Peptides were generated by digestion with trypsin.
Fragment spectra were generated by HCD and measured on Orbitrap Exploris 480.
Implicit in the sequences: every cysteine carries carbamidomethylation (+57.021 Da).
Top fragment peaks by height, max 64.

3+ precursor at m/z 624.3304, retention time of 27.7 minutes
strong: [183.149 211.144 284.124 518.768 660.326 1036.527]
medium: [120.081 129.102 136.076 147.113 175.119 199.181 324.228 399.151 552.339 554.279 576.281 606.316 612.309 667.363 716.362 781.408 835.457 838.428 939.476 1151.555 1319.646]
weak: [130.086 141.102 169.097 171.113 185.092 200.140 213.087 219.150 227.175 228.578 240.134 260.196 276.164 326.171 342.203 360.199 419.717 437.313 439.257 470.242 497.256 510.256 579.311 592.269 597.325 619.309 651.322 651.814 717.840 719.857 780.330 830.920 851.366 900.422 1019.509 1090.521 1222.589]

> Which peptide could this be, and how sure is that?
PIILDPADPTGNLGHNAR
Estimated probability: 99%

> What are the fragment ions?
141.10 = internal PA-CO; 169.10 = internal PA; 171.11 = internal LG; 175.12 = y1+; 183.15 = a2+; 185.09 = internal DP-CO; 199.18 = internal II-CO; 211.14 = b2+; 213.09 = internal DP; 227.18 = internal II; 284.12 = internal DPA; 324.23 = b3+; 326.17 = internal LDP; 342.20 = internal ILD; 360.20 = y3+; 399.15 = internal DPAD; 419.72 = y8++; 437.31 = b4+; 439.26 = internal ILDP; 470.24 = y9++; 497.26 = y4+; 510.26 = y10-NH3++; 518.77 = y10++; 552.34 = b5+; 554.28 = y5+; 576.28 = y11++; 651.32 = y13-H2O++; 651.81 = y13-NH3++; 660.33 = y13++; 667.36 = y6+; 717.84 = y14++; 781.41 = y7+; 830.92 = y16++; 835.46 = b8+; 838.43 = y8+; 939.48 = y9+; 1019.51 = y10-NH3+; 1036.53 = y10+; 1151.56 = y11+; 1222.59 = y12+; 1319.65 = y13+

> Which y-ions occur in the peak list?
y1, y3, y4, y5, y6, y7, y8, y9, y10, y11, y12, y13, y14 and y16.

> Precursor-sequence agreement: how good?
The deviation from the calculated m/z of 624.3305 is -0.2 ppm.

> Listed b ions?
b2, b3, b4, b5 and b8.

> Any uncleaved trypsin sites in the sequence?
There are none.